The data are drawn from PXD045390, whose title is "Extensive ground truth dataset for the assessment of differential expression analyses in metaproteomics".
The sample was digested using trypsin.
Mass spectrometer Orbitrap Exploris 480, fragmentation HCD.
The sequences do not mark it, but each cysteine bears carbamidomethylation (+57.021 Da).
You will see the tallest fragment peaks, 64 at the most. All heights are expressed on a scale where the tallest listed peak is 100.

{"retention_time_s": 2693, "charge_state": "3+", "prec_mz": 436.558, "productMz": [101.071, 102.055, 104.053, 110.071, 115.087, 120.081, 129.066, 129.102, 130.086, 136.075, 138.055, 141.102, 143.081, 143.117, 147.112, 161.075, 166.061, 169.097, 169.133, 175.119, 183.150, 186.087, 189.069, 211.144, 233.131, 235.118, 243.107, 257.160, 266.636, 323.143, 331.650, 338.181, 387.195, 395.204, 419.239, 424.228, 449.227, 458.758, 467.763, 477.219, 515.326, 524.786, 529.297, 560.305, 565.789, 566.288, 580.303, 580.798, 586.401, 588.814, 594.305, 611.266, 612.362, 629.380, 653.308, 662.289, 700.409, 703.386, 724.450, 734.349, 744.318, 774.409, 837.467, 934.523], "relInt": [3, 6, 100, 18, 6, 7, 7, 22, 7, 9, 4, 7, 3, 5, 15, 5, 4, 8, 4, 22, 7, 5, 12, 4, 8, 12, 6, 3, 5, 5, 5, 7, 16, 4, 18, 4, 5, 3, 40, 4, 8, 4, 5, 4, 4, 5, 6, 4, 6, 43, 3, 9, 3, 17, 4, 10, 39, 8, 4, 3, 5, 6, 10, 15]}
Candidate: MGANPHANGGLLR
Estimated confidence: secure
Other contenders: none
Calculated mass: 1306.6564 Da | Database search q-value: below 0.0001 | Neutral mass: 1306.652 Da | Stretches of unproven order: A7-N8, G9-L12
Fragment assignments:
internal GA-CO	101.071
immonium M	104.053
immonium H	110.071
internal GA	129.066
a2+	161.075
y1+	175.119
internal AN	186.087
b2+	189.069
internal PH	235.118
internal GAN	243.107
internal HAN	323.143
y8++	419.239
y9++	467.763
internal PHANG	477.219
y5+	515.326
y10++	524.786
y11++	560.305
y12-NH3++	580.303
y12++	588.814
y7+	700.409
y8+	837.467
y9+	934.523